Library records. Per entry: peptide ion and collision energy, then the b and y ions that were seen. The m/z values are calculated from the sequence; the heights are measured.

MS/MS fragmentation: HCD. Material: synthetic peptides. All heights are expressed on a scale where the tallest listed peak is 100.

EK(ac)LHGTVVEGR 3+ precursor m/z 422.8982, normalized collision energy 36
(175.119 41) y_1
(232.140 86) y_2
(300.155 5) b_2
(361.183 100) y_3
(427.728 23) y_8(2+)
(460.251 99) y_4
(550.298 6) b_4
(559.320 23) y_5
(660.367 7) y_6
(708.367 6) b_6
(717.389 36) y_7
(854.448 5) y_8

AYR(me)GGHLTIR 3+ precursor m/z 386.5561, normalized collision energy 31
(175.119 40) y_1
(288.203 18) y_2
(320.200 7) y_5(2+)
(328.667 38) b_6(2+)
(348.711 2) y_6(2+)
(377.222 6) y_7(2+)
(385.209 5) b_7(2+)
(389.251 100) y_3
(405.224 2) b_3
(435.733 6) b_8(2+)
(462.280 4) y_8(2+)
(492.275 3) b_9(2+)
(502.335 80) y_4
(519.267 29) b_5
(543.812 15) y_9(2+)
(639.394 2) y_5
(656.326 54) b_6
(696.415 2) y_6
(753.437 7) y_7

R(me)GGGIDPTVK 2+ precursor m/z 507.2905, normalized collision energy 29
(147.113 10) y_1
(246.181 10) y_2
(334.180 3) b_7(2+)
(347.229 2) y_3
(384.704 2) b_8(2+)
(444.282 59) y_4
(455.272 2) b_5
(570.299 100) b_6
(667.352 1) b_7
(768.400 14) b_8
(867.468 10) b_9

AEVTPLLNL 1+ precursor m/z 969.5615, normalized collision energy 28
(201.087 5) b_2
(246.145 3) y_2
(300.155 7) b_3
(359.229 8) y_3
(401.203 16) b_4
(498.256 5) b_5
(569.366 100) y_5
(611.340 16) b_6
(670.413 15) y_6
(724.424 23) b_7
(838.467 9) b_8

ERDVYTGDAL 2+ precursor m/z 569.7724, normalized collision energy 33
(132.102 24) y_1
(203.139 16) y_2
(286.151 2) b_2
(318.166 2) y_3
(382.682 3) b_6(2+)
(401.178 7) b_3
(468.707 2) b_8(2+)
(476.235 1) y_5
(500.246 13) b_4
(663.310 31) b_5
(764.357 10) b_6
(821.379 8) b_7
(936.406 100) b_8
(1007.443 21) b_9

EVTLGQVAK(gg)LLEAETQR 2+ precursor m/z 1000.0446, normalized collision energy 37
(175.119 14) y_1
(229.118 23) b_2
(303.178 7) y_2
(330.166 28) b_3
(404.225 17) y_3
(443.250 3) b_4
(500.271 4) b_5
(533.268 9) y_4
(601.330 3) y_9(2+)
(604.305 44) y_5
(628.330 7) b_6
(727.398 4) b_7
(733.348 38) y_6
(846.432 56) y_7
(959.516 67) y_8
(1201.654 45) y_9
(1272.691 100) y_10
(1371.759 49) y_11
(1499.818 15) y_12
(1556.839 45) y_13
(1669.923 6) y_14
(1770.971 5) y_15

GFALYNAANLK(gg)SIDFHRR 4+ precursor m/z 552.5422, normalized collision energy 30
(175.119 6) y_1
(205.097 50) b_2
(276.134 30) b_3
(308.177 8) y_4(2+)
(389.218 2) b_4
(429.242 2) y_9(3+)
(465.749 9) y_7(2+)
(467.257 3) y_10(3+)
(514.615 3) y_12(3+)
(552.629 4) y_13(3+)
(586.818 12) y_8(2+)
(606.983 10) y_14(3+)
(615.347 13) y_4
(639.336 3) b_11(2+)
(643.360 13) y_9(2+)
(644.678 2) y_15(3+)
(668.357 1) y_16(3+)
(700.381 38) y_10(2+)
(735.900 54) y_11(2+)
(771.418 65) y_12(2+)
(828.440 100) y_13(2+)
(909.972 64) y_14(2+)
(966.514 2) y_15(2+)

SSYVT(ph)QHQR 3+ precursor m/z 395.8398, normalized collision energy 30
(175.071 59) b_2
(175.119 44) y_1
(220.622 10) y_3(2+)
(284.651 10) y_4(2+)
(303.178 70) y_2
(424.692 8) y_6(2+)
(440.236 100) y_3
(568.295 65) y_4

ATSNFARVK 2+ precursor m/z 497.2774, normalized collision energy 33
(147.113 21) y_1
(173.092 27) b_2
(246.181 4) y_2
(367.719 8) y_6(2+)
(374.167 2) b_4
(374.690 2) b_7(2+)
(402.282 10) y_3
(411.235 21) y_7(2+)
(461.759 17) y_8(2+)
(473.319 37) y_4
(620.388 46) y_5
(734.431 41) y_6
(748.374 7) b_7
(821.463 100) y_7
(847.442 3) b_8
(922.510 6) y_8

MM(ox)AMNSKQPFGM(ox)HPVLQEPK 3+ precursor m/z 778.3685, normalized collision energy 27
(244.166 100) y_2
(279.083 60) b_2
(350.120 60) b_3
(474.269 20) y_8(2+)
(698.358 80) y_12(2+)
(762.317 40) b_13(2+)
(810.472 80) y_7
(869.951 40) y_15(2+)
(926.972 60) y_16(2+)
(992.493 20) y_17(2+)
(1028.011 100) y_18(2+)
(1045.470 80) b_18(2+)

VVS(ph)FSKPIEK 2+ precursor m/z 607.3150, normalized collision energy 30
(147.113 74) y_1
(199.144 57) b_2
(276.155 35) y_2
(366.142 22) b_3
(486.292 100) y_4
(508.247 56) y_8(2+)
(614.387 38) y_5
(701.419 83) y_6
(848.488 55) y_7
(1015.486 70) y_8

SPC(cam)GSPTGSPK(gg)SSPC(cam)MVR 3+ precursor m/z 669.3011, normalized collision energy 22
(175.119 5) y_1
(185.092 5) b_2
(331.659 3) y_5(2+)
(345.123 4) b_3
(402.144 2) b_4
(489.176 10) b_5
(585.764 7) b_11(2+)
(588.287 100) y_9(2+)
(629.280 4) b_12(2+)
(631.803 8) y_10(2+)
(660.313 21) y_11(2+)
(662.311 20) y_5
(672.796 3) b_13(2+)
(687.277 4) b_7
(744.298 6) b_8
(749.343 13) y_6
(759.364 34) y_13(2+)
(802.880 6) y_14(2+)
(831.330 30) b_9
(836.375 30) y_7
(911.406 22) y_16(2+)
(916.392 3) b_17(2+)
(1078.513 3) y_8
(1175.566 5) y_9

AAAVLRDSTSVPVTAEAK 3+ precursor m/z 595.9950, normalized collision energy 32
(143.081 14) b_2
(147.113 4) y_1
(214.119 9) b_3
(218.150 11) y_2
(313.187 4) b_4
(347.193 4) y_3
(358.203 43) y_7(2+)
(392.719 1) b_8(2+)
(407.737 2) y_8(2+)
(418.230 5) y_4
(519.277 28) y_5
(582.372 1) b_6
(618.346 11) y_6
(680.857 3) y_13(2+)
(697.399 5) b_7
(715.398 100) y_7
(737.399 10) y_14(2+)
(784.431 3) b_8
(786.933 9) y_15(2+)
(814.467 2) y_8
(822.452 24) y_16(2+)
(857.970 3) y_17(2+)
(885.479 6) b_9
(901.499 7) y_9
(972.511 31) b_10
(1071.579 25) b_11